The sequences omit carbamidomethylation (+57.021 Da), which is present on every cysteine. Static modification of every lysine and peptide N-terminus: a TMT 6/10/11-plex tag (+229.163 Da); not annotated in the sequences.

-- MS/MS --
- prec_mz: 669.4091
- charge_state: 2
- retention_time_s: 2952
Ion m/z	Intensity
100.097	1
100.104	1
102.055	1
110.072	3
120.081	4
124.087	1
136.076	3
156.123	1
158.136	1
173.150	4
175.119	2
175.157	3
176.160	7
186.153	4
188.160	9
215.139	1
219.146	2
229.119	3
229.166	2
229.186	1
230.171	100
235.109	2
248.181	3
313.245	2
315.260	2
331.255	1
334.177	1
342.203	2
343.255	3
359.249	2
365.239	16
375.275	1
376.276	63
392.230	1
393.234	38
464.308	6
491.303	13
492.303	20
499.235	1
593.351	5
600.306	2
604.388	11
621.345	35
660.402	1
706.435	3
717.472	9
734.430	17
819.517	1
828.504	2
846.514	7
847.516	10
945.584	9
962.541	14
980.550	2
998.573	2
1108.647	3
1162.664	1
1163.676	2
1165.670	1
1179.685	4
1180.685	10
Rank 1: YVELLDK, 99%
Monoisotopic mass: 1336.8008 Da | Mass error: +2.1 ppm | Bond coverage: 6 of 6 | Order not shown by the fragments: none
Peaks accounted for: 102.06 imm E, 136.08 imm Y, 229.12 internal-VE, 230.17 cleaved tag, 342.20 internal-VEL, 359.25 y1-NH3, 365.24 a1, 376.28 y1, 393.23 b1, 464.31 a2, 491.30 y2, 492.30 b2, 593.35 a3, 604.39 y3, 621.35 b3, 660.40 prec-H2O 2+, 706.44 a4, 717.47 y4, 734.43 b4, 819.52 a5, 828.50 y5-H2O, 846.51 y5, 847.52 b5, 945.58 y6, 962.54 b6

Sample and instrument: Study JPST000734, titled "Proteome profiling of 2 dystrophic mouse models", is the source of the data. Organism: Mus musculus. Recorded for this sample: strain: C57BL/6 background; material: tibialis anterior muscle; health: mixed: healthy and Duchenne muscular dystrophy models; time: 16 weeks of age; multiplexed genotypes: wild type, mdx, mdx52 (3 mice each); fraction: IEF fraction 43. Digestion of the proteins employed trypsin. Spectra were recorded on Q Exactive using HCD fragmentation.